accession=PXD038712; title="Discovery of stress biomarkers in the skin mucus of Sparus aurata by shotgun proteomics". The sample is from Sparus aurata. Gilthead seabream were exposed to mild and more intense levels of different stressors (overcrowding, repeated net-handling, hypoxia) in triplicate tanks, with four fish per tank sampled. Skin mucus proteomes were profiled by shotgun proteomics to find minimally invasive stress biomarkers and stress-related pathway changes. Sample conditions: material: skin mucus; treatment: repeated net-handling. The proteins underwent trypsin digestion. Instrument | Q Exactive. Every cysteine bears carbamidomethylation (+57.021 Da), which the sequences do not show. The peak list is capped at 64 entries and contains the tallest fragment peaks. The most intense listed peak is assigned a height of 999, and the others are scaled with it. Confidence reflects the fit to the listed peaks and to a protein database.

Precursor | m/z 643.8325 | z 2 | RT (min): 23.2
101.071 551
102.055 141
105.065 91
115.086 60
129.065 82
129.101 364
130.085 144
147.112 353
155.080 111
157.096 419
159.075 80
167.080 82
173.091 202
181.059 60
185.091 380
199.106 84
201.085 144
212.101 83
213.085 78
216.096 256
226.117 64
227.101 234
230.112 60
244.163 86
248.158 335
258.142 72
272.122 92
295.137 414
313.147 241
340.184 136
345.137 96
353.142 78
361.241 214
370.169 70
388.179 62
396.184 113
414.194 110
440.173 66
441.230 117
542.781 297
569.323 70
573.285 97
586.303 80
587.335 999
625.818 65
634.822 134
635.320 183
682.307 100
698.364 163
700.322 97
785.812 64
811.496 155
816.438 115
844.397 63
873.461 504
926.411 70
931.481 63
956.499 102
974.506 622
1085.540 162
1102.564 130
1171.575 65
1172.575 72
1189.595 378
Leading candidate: PSQEVQQELTK
How sure: secure, 99%
Mods: none; Intensity explained: 55%; Protein: Translocated promoter region, nuclear basket protein (TPR, A0A671VJL2); Location: 1433-1443; Specificity: one end was not made by the enzyme
Ion assignments:
101.07  imm Q
102.06  imm E
129.10  y1-H2O
130.09  y1-NH3
147.11  y1
157.10  a2
167.08  b2-H2O
185.09  b2
216.10  internal-SQ
248.16  y2
295.14  b3-H2O
313.15  b3
345.14  internal-SQE
361.24  y3
542.78  y9-H2O++
634.82  prec-H2O++
635.32  prec-NH3++
926.41  b8
956.50  y8-H2O
974.51  y8
1085.54  y9-NH3
1102.56  y9
1171.58  y10-H2O
1172.58  y10-NH3
1189.60  y10